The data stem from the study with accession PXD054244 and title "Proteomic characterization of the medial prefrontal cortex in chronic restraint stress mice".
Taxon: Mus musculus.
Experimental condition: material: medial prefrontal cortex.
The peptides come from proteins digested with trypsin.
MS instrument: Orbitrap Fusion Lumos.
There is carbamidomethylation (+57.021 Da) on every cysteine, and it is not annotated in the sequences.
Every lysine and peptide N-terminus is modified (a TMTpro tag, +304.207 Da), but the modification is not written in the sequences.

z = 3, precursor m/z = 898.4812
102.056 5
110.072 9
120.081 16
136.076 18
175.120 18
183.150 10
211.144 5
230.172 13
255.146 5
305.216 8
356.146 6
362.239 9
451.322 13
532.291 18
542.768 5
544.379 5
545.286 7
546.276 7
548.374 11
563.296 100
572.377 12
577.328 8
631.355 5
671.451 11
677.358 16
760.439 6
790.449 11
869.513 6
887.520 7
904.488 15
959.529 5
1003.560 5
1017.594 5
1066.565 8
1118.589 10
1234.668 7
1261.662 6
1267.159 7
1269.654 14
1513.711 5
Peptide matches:
* GPIVESYIGFIESYRDPFGSR: high, 90%
Mods: only the fixed ones
Calculated monoisotopic mass: 2692.3822 Da
Precursor error: +14.7 ppm
Explained intensity: 55%
Stretches of unproven order: P2-I3, E5-S6, Y7-E12, S13-D16, P17-S20
Interpreted peaks: y1 at 175.120 | y5 at 563.296 | y9++ at 542.768 | b1 at 362.239 | b3 at 572.377 | b4 at 671.451 | b6 at 887.520 | y5-H2O at 545.286 | y5-NH3 at 546.276 | y13-NH3 at 1513.711 | b6-H2O at 869.513 | a3 at 544.379 | int. PI-CO at 183.150 | int. PI at 211.144 | imm E at 102.056 | imm F at 120.081 | imm Y at 136.076 | whole tag at 305.216